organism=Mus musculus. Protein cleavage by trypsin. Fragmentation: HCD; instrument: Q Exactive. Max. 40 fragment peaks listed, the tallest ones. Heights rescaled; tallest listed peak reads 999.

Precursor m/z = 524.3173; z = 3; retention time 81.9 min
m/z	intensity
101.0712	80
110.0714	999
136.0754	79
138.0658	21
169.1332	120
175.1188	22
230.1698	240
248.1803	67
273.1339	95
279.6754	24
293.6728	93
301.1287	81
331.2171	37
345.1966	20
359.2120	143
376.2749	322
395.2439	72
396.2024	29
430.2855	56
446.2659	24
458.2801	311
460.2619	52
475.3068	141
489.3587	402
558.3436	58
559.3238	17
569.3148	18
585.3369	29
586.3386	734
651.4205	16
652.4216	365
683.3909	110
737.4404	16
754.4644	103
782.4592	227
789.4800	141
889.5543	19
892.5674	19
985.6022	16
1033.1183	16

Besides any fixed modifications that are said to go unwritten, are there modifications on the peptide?
Yes - a TMT 6/10/11-plex tag on the N-terminus and a TMT 6/10/11-plex tag on K9.

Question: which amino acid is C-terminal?
Lysine (K).

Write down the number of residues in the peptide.
9 residues in total.

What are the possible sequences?
- (+229.16)-EVQPVHYLK(+229.16), probability 0.99

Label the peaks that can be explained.
101.07 immonium Q | 110.07 immonium H | 136.08 immonium Y | 230.17 cleaved tag | 273.13 internal HY-CO | 301.13 internal HY | 331.22 a1 | 359.21 b1 | 376.27 y1 | 395.24 y4(2+) | 430.29 a2 | 458.28 b2 | 460.26 b6(2+) | 489.36 y2 | 558.34 a3 | 569.31 b3-NH3 | 586.34 b3 | 652.42 y3 | 683.39 b4 | 754.46 a5 | 782.46 b5 | 789.48 y4 | 985.60 y6

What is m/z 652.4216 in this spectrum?
m/z 652.4216 is assigned as y3, that is, the last 3 residues (YLK), charge 1+.

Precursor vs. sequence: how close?
theoretical_mz=524.3168; error=+1.0 ppm.

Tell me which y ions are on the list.
y1, y2, y3, y4 and y6.